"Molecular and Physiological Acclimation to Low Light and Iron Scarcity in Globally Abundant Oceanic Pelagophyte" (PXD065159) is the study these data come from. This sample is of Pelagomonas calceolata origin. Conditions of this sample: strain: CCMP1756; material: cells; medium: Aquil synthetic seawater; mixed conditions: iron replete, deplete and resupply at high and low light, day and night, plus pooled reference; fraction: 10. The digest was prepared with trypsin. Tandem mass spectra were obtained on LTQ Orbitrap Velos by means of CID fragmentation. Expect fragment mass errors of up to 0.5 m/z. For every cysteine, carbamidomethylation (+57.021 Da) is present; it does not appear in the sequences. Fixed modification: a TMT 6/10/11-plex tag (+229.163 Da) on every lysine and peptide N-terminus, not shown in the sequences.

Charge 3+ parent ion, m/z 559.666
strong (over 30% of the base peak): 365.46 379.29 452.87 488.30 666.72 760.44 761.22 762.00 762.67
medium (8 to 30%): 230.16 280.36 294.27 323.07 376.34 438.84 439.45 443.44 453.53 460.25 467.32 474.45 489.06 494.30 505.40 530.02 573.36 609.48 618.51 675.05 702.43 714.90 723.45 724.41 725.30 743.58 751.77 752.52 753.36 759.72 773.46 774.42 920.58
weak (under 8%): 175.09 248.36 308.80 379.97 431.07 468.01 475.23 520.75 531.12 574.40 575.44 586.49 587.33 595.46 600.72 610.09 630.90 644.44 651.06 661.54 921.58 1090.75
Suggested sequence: KGLFAEINNGR
Conf.: 0.99
Modifications: only the fixed ones; Share of listed intensity explained: 31%; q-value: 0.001; Order taken from the database: none
Assignments:
  175.09 y1
  460.25 y4
  573.36 y5
  702.43 y6
  773.46 y7
  920.58 y8
  1090.75 y10
  294.27 b1 2+
  644.44 b2
  323.07 b2 2+
  379.29 b3 2+
  452.87 b4 2+
  488.30 b5 2+
  609.48 b7 2+
  666.72 b8 2+
  723.45 b9 2+
  574.40 y5 M+1
  774.42 y7 M+1
  921.58 y8 M+1